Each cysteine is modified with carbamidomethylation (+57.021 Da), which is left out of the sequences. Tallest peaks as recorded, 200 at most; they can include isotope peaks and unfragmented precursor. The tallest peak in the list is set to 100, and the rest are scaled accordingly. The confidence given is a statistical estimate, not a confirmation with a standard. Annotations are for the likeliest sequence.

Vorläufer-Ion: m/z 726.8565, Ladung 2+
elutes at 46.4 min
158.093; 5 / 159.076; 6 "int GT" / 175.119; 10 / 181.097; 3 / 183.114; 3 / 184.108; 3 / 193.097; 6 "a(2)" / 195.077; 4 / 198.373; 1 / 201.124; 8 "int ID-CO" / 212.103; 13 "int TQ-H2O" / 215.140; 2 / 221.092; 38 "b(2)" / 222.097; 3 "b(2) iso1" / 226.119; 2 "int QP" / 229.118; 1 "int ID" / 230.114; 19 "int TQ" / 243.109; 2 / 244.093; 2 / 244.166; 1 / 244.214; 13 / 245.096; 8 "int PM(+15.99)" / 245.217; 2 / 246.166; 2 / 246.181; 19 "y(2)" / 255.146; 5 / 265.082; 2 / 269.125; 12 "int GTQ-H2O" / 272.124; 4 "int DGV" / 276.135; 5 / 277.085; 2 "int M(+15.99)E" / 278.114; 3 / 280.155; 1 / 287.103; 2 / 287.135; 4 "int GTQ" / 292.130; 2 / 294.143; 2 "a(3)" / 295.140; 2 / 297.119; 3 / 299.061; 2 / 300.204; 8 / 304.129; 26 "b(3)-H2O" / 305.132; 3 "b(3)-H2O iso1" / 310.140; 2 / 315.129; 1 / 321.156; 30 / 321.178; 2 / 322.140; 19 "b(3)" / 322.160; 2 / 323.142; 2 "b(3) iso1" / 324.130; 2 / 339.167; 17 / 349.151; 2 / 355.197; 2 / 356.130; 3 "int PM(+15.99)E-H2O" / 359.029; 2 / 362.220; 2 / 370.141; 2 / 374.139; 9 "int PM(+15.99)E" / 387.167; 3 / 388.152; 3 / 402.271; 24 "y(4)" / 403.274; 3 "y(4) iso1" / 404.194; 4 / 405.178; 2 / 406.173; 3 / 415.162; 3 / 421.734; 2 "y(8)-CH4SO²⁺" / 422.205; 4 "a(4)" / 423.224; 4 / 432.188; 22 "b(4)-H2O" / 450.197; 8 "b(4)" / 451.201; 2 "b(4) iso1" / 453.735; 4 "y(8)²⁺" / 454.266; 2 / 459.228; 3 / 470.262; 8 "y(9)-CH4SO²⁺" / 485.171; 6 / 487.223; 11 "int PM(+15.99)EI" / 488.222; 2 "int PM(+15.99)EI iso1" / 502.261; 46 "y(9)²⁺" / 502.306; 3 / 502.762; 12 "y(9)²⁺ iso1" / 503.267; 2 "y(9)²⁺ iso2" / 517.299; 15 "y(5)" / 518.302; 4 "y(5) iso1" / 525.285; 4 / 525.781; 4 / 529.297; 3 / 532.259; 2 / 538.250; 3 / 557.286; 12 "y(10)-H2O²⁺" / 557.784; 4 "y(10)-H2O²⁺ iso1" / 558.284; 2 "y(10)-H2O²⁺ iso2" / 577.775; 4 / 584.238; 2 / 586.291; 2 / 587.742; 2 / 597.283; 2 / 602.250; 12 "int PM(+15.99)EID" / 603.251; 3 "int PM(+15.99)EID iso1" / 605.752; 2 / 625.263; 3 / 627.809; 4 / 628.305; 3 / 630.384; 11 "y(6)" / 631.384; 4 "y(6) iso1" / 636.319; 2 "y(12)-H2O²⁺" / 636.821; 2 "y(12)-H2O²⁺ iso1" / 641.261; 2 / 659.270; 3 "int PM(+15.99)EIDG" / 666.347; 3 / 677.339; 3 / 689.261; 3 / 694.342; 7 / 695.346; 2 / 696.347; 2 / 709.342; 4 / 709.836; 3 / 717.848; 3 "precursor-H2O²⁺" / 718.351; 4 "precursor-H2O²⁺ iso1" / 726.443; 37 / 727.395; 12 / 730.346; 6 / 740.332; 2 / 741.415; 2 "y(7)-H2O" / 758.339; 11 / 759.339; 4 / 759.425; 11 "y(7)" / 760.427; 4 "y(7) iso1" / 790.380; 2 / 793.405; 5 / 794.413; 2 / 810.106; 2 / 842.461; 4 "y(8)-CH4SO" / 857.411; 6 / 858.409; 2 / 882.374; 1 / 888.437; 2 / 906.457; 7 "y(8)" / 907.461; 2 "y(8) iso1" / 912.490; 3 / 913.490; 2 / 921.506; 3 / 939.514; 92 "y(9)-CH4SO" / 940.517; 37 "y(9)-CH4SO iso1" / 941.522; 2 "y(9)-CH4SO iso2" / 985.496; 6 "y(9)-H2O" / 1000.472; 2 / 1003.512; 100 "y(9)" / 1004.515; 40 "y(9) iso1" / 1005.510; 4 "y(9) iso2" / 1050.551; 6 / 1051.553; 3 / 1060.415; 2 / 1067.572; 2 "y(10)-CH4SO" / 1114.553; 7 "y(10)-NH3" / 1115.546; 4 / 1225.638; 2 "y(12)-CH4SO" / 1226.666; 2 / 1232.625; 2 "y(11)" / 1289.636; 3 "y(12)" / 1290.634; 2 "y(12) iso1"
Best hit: YGTQPM(+15.99)EIDGVVK (confidence 0.99)
PTMs: oxidation on M6
Formula: C63H101N15O22S
Error: +1.2 ppm
Bonds covered: 10 of 12
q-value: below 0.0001
Precursor neutral mass: 1451.698 Da
Order not fixed by the main ion series: G10-V11, V12-K13

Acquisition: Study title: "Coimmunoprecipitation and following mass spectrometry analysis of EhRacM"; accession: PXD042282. The sample originates from Entamoeba histolytica HM-1:IMSS. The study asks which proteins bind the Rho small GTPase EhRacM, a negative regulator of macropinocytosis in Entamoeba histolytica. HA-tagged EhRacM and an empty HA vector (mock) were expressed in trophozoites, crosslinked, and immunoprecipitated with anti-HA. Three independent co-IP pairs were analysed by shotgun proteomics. The sample: strain: HM-1:IMSS; material: trophozoites; genotype: HA-EhRacM overexpression; treatment: DSP crosslinking; medium: BIS medium; extract: anti-HA co-immunoprecipitation eluate. Enzyme: trypsin. Mass spectrometer used: Orbitrap Fusion Lumos.